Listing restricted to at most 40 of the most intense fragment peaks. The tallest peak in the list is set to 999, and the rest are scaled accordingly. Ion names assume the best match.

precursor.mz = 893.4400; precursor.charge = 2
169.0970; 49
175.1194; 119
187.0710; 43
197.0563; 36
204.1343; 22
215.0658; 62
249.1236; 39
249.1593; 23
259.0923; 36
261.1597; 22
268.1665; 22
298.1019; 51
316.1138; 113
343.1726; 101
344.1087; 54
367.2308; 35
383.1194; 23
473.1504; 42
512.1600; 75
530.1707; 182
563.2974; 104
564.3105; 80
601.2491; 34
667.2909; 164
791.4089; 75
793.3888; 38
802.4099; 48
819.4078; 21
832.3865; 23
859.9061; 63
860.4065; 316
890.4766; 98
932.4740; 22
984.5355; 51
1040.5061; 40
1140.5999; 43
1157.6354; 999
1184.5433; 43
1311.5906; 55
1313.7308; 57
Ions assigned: 1157.6354: y11, 530.1707: b5, 175.1194: y1, 316.1138: a3, 563.2974: y5, 890.4766: y8, 512.1600: b5-18, 791.4089: y7, 215.0658: b2, 1313.7308: y13, 344.1087: b3, 169.0970: PA internal, 1140.5999: y11-17, 187.0710: a2, 473.1504: b4, 259.0923: EE internal, 197.0563: b2-18, 268.1665: VPA internal
Leading candidate: (+42.01)-GDEEGVPAVVIDMSGLR
Certainty: very strong
Modifications: acetylation on the N-terminus | Theoretical neutral mass: 1784.8615 Da | Precursor mass error: +2.2 ppm | Share of listed intensity explained: 63% | Cleavages seen: 9 of 16 | Protein match: Plastin-2 (LCP1, P13796) | Observed mass: 1784.865 Da

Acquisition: Species: Homo sapiens. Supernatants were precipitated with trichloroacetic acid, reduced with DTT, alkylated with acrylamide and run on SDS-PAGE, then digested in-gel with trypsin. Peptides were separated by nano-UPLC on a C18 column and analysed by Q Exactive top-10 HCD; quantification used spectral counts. Conditions of this sample: material: monocyte culture supernatant (secretome); method: SDS-PAGE in-gel digest, nanoLC-MS/MS Q Exactive HCD, label-free. Cleaved with trypsin. Fragmentation | HCD.